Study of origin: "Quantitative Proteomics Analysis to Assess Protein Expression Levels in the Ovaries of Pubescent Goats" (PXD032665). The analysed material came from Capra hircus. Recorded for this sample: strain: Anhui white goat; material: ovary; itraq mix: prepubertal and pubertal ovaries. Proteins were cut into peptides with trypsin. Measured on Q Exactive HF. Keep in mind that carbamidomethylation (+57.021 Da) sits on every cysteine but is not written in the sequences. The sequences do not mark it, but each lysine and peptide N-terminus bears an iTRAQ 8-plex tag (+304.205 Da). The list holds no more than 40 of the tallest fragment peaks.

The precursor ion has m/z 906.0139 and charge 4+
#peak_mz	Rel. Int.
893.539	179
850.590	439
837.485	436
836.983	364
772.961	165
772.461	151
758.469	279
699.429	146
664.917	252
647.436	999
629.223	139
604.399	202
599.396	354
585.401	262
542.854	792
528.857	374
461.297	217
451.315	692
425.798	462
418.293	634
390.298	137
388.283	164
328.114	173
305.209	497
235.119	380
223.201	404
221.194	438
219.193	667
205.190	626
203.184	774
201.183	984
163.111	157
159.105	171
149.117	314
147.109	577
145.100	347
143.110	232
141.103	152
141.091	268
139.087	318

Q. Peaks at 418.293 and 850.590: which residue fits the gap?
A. Gap 432.297: lysine (K) with an iTRAQ 8-plex tag, residue mass 432.300.

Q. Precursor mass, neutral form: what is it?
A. The expression (m/z − 1.00728) × 4 evaluates to 3620.026 Da.

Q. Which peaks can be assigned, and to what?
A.
* 305.209 = tag ion
* 328.114 = internal-PDD
* 390.298 = a1
* 418.293 = b1
* 425.798 = b2++
* 451.315 = y1
* 542.854 = b4++
* 599.396 = b5++
* 604.399 = y5++
* 647.436 = y3
* 664.917 = b6++
* 699.429 = b7-H2O++
* 758.469 = y4-NH3
* 772.461 = b8++
* 772.961 = b8++ isotope
* 836.983 = b9++
* 837.485 = b9++ isotope
* 850.590 = b2

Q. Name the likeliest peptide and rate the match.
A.
  IKPHLMSQELPDDWDKQPVK (99%)